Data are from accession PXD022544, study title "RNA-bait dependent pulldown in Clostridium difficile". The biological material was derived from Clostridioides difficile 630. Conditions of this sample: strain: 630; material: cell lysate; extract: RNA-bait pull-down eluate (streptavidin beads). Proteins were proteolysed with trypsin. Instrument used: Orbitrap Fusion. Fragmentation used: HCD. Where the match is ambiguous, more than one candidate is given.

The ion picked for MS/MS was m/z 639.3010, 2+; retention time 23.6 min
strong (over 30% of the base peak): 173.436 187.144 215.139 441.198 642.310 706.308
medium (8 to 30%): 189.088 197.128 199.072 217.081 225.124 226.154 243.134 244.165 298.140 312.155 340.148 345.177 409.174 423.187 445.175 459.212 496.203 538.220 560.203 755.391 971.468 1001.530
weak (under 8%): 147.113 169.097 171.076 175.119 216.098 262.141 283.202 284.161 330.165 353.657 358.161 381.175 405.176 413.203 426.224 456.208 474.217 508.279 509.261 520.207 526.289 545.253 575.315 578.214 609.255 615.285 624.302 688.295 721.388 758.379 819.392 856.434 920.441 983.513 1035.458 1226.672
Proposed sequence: ELDTLPAEM(ox)DK [confident]
Elemental formula: C53H88N12O22S
Precursor error: +1.4 ppm
Organism: Clostridioides difficile
Precursor neutral mass: 1276.587 Da
Residues the ladder does not order: E1-L2
Peaks accounted for:
y6	706.308
y6-CH4SO	642.310
a2	215.139
b4-H2O	441.198
b2-H2O	225.124
b3-H2O	340.148
internal-DT	217.081
b2	243.134
y3	409.174
internal-PAEM(ox)D	560.203
internal-PAE	298.140
y4	538.220
internal-DT-H2O	199.072
y9-CH4SO	971.468
b4	459.212
y7-CH4SO	755.391
y3-CH4SO	345.177
internal-DT-CO	189.088
internal-PAEM(ox)	445.175
y9	1035.458
y6-H2O	688.295
a3	330.165
y5-CH4SO	545.253
y7	819.392
y4-CH4SO	474.217
y5	609.255
b3	358.161
internal-PA	169.097
y8	920.441
y6^2+	353.657
y2	262.141
y1	147.113
y4-H2O	520.207